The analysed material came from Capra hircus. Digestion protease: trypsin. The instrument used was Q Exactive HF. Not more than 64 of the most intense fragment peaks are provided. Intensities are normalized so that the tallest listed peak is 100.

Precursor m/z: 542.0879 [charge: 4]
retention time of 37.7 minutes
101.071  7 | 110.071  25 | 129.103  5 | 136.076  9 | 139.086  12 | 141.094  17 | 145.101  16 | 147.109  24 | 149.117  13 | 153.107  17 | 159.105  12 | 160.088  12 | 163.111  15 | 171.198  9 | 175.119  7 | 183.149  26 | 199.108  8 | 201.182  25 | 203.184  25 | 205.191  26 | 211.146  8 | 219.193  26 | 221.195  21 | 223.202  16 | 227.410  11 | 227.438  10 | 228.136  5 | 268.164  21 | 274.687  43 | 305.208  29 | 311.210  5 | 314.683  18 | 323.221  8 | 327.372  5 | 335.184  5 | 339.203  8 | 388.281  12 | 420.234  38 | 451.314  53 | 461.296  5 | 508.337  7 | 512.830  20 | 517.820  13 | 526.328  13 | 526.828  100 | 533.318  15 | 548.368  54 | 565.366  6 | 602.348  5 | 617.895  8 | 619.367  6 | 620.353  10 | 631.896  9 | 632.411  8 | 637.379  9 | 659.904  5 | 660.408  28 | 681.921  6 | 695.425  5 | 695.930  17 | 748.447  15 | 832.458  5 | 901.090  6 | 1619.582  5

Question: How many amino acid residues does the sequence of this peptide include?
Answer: 12 residues long.

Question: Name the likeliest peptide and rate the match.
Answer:
1. [+304.2054]-DLSK[+304.2054]PIGALNPK[+304.2054] (secure, 99%)

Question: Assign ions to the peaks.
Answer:
268.16,int. PIG
274.69,y2++
305.21,whole tag
420.23,b1
451.31,y1
517.82,b4-H2O++
526.83,b4++
533.32,b2
548.37,y2
602.35,b3-H2O
620.35,b3
631.90,b6++
660.41,b7++
695.93,b8++

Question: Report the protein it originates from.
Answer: Neurobeachin (NBEA, A0A452FXY6), residues 2318 to 2329 (other genes whose proteins hold it: 1).

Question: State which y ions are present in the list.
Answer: y1 and y2.